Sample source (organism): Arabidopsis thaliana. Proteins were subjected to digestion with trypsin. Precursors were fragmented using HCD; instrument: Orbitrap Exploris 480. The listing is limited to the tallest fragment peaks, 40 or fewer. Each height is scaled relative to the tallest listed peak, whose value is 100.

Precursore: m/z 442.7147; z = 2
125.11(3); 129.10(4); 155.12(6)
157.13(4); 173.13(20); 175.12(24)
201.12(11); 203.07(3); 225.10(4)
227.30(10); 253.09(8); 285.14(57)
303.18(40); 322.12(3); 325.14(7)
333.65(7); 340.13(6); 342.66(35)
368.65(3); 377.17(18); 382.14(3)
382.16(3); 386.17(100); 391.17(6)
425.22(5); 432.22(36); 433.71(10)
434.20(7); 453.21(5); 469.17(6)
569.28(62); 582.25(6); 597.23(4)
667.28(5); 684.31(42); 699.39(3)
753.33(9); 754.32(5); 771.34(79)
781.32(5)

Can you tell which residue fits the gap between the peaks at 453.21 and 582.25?
Subtraction gives 129.04, which matches the residue mass of glutamate (E) (129.04).

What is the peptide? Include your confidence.
LSDHEQR, confident, 99%

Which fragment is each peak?
y1 = 175.12, y2 = 303.18, y3 = 432.22, y4 = 569.28, y4 2+ = 285.14, y5 = 684.31, y5 2+ = 342.66, y6 = 771.34, y6 2+ = 386.17, b2 = 201.12, b4 = 453.21, b5 = 582.25, y5-NH3 = 667.28, y5-H2O 2+ = 333.65, y6-H2O = 753.33, y6-NH3 = 754.32, y6-H2O 2+ = 377.17, a2 = 173.13, a4 = 425.22, parent-H2O 2+ = 433.71, parent-NH3 2+ = 434.20, int(SD) = 203.07, int(DH-CO) = 225.10, int(DH) = 253.09, int(SDH-H2O) = 322.12, int(SDH) = 340.13, int(DHE) = 382.14, int(SDHE) = 469.17

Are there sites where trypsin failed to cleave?
No missed cleavages.

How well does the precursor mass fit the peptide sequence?
The m/z calculates to 442.7147, so the error is +0.1 ppm.

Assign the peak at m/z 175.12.
Peak m/z 175.12 -> y1: the last residue (R), charge 1+.

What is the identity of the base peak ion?
That peak, m/z 386.17, is y6 2+: the last 6 residues (SDHEQR), charge 2+.